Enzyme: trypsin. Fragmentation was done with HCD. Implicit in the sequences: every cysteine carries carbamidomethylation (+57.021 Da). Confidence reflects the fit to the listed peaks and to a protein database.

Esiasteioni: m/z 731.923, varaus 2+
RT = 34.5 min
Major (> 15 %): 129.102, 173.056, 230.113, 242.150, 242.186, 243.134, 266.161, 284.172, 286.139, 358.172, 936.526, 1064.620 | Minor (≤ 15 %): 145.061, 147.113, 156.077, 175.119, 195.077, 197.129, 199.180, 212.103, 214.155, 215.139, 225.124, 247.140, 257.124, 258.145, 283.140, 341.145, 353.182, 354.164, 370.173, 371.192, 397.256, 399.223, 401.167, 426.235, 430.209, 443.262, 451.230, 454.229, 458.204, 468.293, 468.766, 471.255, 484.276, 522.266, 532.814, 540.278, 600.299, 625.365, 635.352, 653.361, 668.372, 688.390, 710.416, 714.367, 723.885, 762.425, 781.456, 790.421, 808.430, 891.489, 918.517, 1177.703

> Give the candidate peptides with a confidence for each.
#1 (+43.01)-ELLKPNASVALHK (confident, 99%)

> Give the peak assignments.
147.113 y1
284.172 y2
397.256 y3
468.293 y4
936.526 y9
468.766 y9^2
1064.620 y10
532.814 y10^2
1177.703 y11
173.056 b1
286.139 b2
399.223 b3
129.102 y1-H2O
266.161 y2-H2O
918.517 y9-H2O
145.061 a1
258.145 a2
212.103 internal PN
242.186 internal LK
283.140 internal PNA
370.173 internal PNAS
540.278 internal PNASVA

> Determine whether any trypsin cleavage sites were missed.
Zero.

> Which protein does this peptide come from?
26S proteasome regulatory subunit 6B (PSMC4, P43686), residues 122 to 134.